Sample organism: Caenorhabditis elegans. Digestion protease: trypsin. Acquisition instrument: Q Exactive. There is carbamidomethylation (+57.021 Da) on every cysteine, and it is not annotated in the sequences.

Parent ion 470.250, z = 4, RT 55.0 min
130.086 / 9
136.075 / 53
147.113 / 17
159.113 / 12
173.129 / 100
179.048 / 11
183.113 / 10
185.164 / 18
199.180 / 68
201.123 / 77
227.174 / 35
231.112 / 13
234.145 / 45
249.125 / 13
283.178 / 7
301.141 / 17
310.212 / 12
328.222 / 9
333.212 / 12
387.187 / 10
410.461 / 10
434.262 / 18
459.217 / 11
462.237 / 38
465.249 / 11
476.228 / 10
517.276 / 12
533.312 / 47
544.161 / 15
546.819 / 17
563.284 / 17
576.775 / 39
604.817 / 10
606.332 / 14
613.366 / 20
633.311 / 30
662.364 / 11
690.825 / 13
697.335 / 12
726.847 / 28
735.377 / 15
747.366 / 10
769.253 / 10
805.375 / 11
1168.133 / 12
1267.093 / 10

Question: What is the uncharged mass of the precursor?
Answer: Taking the proton mass 1.00728 off the m/z and then multiplying by 4 gives 1876.971 Da.

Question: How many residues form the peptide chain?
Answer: The peptide has 17 residues.

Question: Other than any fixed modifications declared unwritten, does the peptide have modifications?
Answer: Negative.

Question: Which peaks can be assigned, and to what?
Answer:
y1-NH3	130.086
y1	147.113
a2	199.180
b2	227.174
y2	234.145
b3-H2O	310.212
b3	328.222
y3	333.212
int TVAD	387.187
y8²⁺	476.228
y10²⁺	576.775
y11²⁺	633.311
y12²⁺	690.825
y6	735.377

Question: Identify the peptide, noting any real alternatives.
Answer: IITVADISNTDHQHVSK
Probability correct: 99%

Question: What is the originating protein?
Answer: C-type lectin domain-containing protein (clec-218, Q4W528), residues 181 to 197.

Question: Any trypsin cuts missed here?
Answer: No, none.

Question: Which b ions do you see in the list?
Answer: b2 and b3.